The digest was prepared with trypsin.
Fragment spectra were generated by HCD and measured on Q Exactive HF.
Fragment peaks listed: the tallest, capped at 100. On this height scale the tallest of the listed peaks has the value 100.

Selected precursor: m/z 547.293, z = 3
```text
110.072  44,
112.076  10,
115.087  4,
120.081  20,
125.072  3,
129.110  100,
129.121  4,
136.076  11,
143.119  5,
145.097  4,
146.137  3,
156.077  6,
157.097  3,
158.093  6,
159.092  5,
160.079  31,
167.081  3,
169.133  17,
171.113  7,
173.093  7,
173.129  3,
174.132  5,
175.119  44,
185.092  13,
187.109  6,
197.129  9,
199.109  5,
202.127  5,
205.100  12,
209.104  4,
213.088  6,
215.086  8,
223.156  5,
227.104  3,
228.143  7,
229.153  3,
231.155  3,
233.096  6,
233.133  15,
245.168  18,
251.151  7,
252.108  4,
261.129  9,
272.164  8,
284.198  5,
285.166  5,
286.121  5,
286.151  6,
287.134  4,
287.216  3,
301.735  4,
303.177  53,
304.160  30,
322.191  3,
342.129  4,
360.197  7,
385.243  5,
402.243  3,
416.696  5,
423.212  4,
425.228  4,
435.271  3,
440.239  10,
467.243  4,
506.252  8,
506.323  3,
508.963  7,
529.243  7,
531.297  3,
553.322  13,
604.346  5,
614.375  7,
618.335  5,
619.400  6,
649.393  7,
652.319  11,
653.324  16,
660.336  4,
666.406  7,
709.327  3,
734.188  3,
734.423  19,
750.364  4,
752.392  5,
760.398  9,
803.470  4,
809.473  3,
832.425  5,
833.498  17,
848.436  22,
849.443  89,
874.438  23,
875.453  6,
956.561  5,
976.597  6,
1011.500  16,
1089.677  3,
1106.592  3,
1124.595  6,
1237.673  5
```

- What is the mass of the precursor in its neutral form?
  The calculation (m/z − 1.00728) × 3 returns 1638.857 Da.

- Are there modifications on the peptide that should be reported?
  The answer is no.

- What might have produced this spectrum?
  MTAVLLHNTQLDQR, 0.99

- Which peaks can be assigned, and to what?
  175.119,y1
303.177,y2
531.297,y4
760.398,y6
874.438,y7
1011.500,y8
506.252,y8(2+)
1124.595,y9
1237.673,y10
233.096,b2
158.093,y1-17
285.166,y2-18
286.151,y2-17
1106.592,y9-18
215.086,b2-18
286.121,b3-18
660.336,b12-18(2+)
205.100,a2
272.164,int. TAV
284.198,int. AVL
385.243,int. TAVL
110.072,imm(H)